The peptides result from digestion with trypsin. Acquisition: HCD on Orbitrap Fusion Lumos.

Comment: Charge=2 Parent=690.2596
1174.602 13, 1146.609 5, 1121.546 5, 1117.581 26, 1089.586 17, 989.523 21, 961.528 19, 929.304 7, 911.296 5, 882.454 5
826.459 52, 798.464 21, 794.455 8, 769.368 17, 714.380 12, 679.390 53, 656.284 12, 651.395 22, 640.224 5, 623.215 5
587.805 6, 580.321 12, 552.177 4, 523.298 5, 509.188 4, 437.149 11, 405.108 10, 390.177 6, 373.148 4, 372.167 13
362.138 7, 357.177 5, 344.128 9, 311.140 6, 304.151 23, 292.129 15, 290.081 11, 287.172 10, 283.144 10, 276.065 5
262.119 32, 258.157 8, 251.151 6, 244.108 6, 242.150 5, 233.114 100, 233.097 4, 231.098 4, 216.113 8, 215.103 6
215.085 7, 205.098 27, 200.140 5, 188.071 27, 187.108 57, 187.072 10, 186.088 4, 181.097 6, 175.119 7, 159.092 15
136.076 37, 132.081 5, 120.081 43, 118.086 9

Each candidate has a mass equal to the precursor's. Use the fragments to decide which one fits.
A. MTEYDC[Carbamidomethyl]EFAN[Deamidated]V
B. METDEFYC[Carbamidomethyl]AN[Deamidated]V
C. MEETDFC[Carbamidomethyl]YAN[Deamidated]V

Result: A, MTEYDC[Carbamidomethyl]EFAN[Deamidated]V. Compare the matched b and y ions: 7 for A, 4 for B and 3 for C.

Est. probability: 99%
Peak assignments: 118.09 -> y1 | 120.08 -> immonium F | 136.08 -> immonium Y | 205.10 -> a2 | 215.09 -> b2-H2O | 215.10 -> y2-H2O | 233.10 -> b2 | 233.11 -> y2 | 304.15 -> y3 | 344.13 -> b3-H2O | 362.14 -> b3 | 405.11 -> int. DC[Carbamidomethyl]E | 437.15 -> int. C[Carbamidomethyl]EF | 509.19 -> int. TEYD | 552.18 -> int. DC[Carbamidomethyl]EF | 640.22 -> b5 | 911.30 -> b7-H2O | 929.30 -> b7